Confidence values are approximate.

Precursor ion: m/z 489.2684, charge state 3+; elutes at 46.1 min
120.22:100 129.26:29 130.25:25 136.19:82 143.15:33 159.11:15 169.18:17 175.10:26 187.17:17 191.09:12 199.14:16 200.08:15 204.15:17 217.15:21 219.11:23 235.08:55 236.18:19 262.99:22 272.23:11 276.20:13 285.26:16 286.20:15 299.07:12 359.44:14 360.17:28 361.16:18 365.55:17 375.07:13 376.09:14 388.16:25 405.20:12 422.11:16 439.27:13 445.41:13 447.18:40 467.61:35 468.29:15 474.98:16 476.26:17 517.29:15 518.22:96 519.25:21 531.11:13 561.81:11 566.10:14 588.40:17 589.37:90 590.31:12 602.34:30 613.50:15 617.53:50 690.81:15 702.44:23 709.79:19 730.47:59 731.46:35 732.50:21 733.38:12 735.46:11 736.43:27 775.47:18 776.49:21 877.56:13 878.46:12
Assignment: RTPYVLFAASGGAR (prob. 99%)
Molecular formula: C66H104N20O18; Theoretical neutral mass: 1464.7837 Da; Precursor mass error: -0.3 ppm; Explained intensity: 42%; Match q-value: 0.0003; Source protein: Acetyl-coenzyme A carboxylase carboxyl transferase subunit beta (accD, A9VWE8); Protein positions: 158-171; Protein's organism: Methylorubrum extorquens; Observed mass: 1464.783 Da; Residues the ladder does not order: R1-L6, G11-A13
Ion assignments:
120.22 → F immonium
136.19 → Y immonium
175.10 → y1
360.17 → y4
439.27 → b7++
447.18 → y5
474.98 → y10++ or b8++
518.22 → y6 or b4
589.37 → y7
590.31 → y7 iso1
702.44 → a6
730.47 → b6
731.46 → b6 iso1
736.43 → y8
877.56 → b7

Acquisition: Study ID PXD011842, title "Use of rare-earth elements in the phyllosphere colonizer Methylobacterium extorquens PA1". Derived from Methylorubrum extorquens PA1. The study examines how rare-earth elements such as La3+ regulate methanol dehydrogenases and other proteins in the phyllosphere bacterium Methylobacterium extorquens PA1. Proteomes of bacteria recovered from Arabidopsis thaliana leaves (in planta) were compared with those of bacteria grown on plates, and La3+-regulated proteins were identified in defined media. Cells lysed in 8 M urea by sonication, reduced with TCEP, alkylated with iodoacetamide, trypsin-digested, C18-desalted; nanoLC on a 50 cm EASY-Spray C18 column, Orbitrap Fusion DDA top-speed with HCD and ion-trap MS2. Sample details: strain: PA1; material: bacterial cells. The digest was prepared with trypsin. Mass spectrometer: Orbitrap Fusion. Fragmentation method: HCD. Fragment tolerance: 0.5 m/z.